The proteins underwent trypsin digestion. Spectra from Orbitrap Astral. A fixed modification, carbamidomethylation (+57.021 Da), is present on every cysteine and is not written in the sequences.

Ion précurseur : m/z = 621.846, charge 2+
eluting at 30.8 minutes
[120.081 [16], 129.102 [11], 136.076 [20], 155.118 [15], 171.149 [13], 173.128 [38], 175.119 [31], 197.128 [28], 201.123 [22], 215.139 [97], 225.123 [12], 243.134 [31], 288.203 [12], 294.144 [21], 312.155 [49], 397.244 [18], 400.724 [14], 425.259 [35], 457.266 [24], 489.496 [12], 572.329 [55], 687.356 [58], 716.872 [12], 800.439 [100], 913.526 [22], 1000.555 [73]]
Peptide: ELSILDFHLR
P(correct): 99%
PTMs: none
Calculated mass: 1241.6768 Da
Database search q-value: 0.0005
Assignments:
120.081 immonium F
173.128 LS-28 internal
175.119 y1
201.123 LS internal
215.139 a2
225.123 b2-18
243.134 b2
288.203 y2
312.155 b3-18
400.724 y6(2+)
425.259 y3
457.266 y7(2+)
572.329 y4
687.356 y5
800.439 y6
913.526 y7
1000.555 y8